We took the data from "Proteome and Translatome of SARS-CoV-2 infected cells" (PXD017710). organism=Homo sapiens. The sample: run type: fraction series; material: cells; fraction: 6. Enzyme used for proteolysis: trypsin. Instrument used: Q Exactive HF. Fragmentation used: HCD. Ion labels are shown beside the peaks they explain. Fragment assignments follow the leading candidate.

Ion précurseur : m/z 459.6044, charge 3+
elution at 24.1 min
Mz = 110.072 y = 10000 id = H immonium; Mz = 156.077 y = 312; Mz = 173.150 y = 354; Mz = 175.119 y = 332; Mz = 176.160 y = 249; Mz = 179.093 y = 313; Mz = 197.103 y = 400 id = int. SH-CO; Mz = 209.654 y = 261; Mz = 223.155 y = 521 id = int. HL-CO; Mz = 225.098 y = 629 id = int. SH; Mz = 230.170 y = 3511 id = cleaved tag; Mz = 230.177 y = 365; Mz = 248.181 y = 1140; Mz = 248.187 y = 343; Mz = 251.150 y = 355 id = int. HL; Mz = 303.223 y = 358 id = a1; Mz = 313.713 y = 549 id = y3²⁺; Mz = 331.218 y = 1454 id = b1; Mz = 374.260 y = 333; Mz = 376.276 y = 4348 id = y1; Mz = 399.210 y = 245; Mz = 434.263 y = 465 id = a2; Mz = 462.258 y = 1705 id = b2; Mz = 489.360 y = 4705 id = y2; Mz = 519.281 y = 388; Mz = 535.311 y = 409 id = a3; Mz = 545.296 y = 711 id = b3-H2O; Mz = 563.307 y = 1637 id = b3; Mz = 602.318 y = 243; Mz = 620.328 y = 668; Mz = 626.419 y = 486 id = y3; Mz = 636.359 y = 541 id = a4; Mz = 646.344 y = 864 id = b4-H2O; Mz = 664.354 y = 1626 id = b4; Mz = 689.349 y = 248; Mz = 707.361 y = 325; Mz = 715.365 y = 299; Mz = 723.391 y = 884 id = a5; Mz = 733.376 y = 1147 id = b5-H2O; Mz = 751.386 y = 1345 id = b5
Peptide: (+229.16)-TMTTSHLK(+229.16)
Reliability: secure, 99%
Formula: C54[13C]8H107N13[15N]2O17S
Theoretical neutral mass: 1375.7899 Da
Error: +1.1 ppm
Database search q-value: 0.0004
Taxon: Homo sapiens
Stretches of unproven order: none